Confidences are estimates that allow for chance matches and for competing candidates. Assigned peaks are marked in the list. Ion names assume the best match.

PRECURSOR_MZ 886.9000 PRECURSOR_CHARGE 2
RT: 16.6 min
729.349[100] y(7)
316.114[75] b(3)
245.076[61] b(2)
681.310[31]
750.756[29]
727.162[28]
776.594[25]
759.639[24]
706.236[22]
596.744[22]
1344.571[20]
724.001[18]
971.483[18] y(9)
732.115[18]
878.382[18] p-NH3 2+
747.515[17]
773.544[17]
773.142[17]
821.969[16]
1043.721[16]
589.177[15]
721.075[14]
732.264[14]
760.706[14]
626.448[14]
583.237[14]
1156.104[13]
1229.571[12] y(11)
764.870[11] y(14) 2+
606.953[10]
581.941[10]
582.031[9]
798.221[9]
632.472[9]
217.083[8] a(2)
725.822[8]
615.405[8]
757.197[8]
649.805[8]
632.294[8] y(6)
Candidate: DEALDEENKPGGQQDK
ID confidence: strong
Molecular formula: C71H113N21O32
Monoisotopic mass: 1771.7861 Da
Mass error: -0.3 ppm
Explained intensity: 39%
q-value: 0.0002
Source protein: Microtubule-associated protein 1A (Map1a, Q9QYR6)
Taxon: Mus musculus
Precursor neutral mass: 1771.785 Da

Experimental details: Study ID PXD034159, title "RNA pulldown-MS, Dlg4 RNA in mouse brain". Origin (species): Mus musculus. Enzyme: trypsin. Instrument = Q Exactive HF.